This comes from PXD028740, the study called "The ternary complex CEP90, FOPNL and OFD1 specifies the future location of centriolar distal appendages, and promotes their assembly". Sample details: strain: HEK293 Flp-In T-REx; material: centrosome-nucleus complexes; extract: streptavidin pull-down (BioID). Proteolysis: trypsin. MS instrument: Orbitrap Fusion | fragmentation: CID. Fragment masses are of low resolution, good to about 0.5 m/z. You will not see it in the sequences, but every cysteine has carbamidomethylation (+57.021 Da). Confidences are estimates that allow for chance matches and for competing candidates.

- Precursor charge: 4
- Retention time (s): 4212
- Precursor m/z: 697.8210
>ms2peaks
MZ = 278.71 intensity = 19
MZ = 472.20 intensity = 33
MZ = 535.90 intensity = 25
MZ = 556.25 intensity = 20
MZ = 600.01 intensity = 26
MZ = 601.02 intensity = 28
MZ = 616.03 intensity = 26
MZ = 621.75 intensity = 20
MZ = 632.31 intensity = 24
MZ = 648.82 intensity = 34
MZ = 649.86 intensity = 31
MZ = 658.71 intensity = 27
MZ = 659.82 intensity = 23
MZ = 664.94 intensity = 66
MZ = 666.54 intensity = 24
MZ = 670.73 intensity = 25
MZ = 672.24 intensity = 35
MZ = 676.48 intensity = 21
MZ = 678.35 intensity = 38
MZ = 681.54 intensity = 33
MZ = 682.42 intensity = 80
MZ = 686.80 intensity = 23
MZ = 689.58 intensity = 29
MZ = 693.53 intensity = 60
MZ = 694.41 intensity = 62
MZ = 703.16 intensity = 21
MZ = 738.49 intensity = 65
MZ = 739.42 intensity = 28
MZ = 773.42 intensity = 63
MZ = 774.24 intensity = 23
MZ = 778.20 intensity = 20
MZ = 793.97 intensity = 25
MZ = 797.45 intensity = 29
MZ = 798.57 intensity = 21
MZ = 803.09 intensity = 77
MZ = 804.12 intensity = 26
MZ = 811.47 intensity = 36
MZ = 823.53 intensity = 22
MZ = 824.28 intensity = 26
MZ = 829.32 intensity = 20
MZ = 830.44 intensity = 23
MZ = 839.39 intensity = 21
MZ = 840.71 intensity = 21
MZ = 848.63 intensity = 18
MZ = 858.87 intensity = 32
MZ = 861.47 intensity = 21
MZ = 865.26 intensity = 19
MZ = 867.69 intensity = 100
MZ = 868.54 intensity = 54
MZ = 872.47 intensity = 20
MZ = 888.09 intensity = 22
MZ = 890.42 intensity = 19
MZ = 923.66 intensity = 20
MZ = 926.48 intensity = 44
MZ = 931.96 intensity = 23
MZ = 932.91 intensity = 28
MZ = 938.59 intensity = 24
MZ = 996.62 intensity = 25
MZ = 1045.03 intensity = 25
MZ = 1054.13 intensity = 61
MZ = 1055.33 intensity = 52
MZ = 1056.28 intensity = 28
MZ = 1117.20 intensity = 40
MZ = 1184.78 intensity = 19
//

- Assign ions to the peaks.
  556.25 y_4; 278.71 y_4^2+; 829.32 y_7 +GSE; 738.49 y_12^2+; 803.09 y_13^2+ +E; 867.69 y_14^2+ +E; 931.96 y_15^2+ +E; 996.62 y_16^2+ +E; 1054.13 y_17^2+ +D; 703.16 y_17^3+; 773.42 y_19^3+ +PI; 472.20 b_4; 682.42 b_6 +PI; 797.45 b_7 +D; 926.48 b_8 +E; 1117.20 b_19^2+; 535.90 y_9^2+ or y_13^3+; 664.94 y_11^2+ or y_16^3+; 693.53 precursor-18^4+

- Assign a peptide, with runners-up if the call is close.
  1. KIDDPIDEEEEFEELKGSEPHM[Oxidation]R, 99%

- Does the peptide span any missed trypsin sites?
  Cleavage did not occur after K1 and K16; the total is 2.

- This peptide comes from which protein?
  PH-interacting protein (PHIP, Q8WWQ0), residues 1745 to 1767.